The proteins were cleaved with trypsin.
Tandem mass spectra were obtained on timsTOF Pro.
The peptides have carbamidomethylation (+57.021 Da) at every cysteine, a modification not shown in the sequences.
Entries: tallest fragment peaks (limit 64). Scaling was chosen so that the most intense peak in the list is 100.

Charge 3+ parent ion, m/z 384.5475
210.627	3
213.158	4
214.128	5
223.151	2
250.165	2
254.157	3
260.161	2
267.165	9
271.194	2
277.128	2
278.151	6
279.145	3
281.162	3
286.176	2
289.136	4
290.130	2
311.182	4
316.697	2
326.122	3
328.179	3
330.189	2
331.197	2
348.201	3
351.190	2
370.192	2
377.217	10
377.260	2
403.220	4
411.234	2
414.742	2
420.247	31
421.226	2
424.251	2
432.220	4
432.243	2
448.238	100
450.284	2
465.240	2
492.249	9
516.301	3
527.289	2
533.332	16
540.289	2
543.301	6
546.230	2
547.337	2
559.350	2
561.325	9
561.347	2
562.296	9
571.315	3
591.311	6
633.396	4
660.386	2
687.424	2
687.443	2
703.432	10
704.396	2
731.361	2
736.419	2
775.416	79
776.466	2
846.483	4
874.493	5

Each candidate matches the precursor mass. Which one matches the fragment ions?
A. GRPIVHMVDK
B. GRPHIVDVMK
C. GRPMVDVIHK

Candidate B. How many b and y ions match? 5 for A, 14 for B and 3 for C.

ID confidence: confident, 99%
Peaks accounted for:
213.158	int IV
214.128	b2
278.151	y2
281.162	b5 2+
311.182	b3
348.201	int PHI
377.217	y3
421.226	y7 2+
448.238	b4
465.240	int HIVD
492.249	y4
543.301	b5-H2O
561.325	b5
562.296	int PHIVD
591.311	y5
660.386	b6
704.396	y6
775.416	b7
846.483	a8
874.493	b8